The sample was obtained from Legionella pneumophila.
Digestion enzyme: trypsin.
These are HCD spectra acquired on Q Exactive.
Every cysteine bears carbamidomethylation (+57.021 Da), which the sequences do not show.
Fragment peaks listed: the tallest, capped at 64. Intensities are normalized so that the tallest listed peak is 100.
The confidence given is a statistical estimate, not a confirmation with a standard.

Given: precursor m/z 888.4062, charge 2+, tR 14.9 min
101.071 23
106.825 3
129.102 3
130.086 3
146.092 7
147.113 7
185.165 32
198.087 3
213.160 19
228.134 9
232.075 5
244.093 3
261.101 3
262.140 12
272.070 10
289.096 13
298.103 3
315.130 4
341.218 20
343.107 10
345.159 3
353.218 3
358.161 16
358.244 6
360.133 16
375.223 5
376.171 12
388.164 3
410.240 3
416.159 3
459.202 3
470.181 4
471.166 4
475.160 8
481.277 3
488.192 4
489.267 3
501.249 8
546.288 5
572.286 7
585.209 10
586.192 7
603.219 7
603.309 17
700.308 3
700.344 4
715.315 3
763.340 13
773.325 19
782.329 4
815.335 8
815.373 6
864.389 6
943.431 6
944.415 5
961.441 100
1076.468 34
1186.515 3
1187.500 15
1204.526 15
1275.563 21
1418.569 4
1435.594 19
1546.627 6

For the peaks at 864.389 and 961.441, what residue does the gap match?
Spacing 97.052 -> proline (P), residue mass 97.053.

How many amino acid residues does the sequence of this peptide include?
16 residues in total.

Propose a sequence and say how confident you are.
1. IVQCAQDPTCGGNLDK, probability 99%

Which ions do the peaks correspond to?
immonium Q	101.07
y1-H2O	129.10
y1-NH3	130.09
y1	147.11
a2	185.17
b2	213.16
VQ internal	228.13
CA internal	232.08
QD internal	244.09
QC-CO internal	261.10
y2	262.14
QC internal	289.10
AQD internal	315.13
b3	341.22
QCA internal	360.13
y3	375.22
VQC internal	388.16
PTCG internal	416.16
VQCA internal	459.20
CAQD internal	475.16
QCAQ internal	488.19
y4	489.27
b4	501.25
y5	546.29
b5	572.29
y6	603.31
b6	700.34
y7	763.34
y14-H2O 2+	773.33
y14 2+	782.33
b7	815.37
y8	864.39
y9-H2O	943.43
y9-NH3	944.42
y9	961.44
y10	1076.47
y11-H2O	1186.52
y11-NH3	1187.50
y11	1204.53
y12	1275.56
y13-NH3	1418.57
y13	1435.59
y14-NH3	1546.63

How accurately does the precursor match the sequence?
Theoretical m/z = 888.4062, thus error = 0.0 ppm.

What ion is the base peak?
The peak at m/z 961.441 is the ion y9, which here means the last 9 residues (PTCGGNLDK), charge 1+.

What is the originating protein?
peptidoglycan lytic exotransglycosylase (JBJ86_00200, A0AAN5PDT8), residues 293 to 308.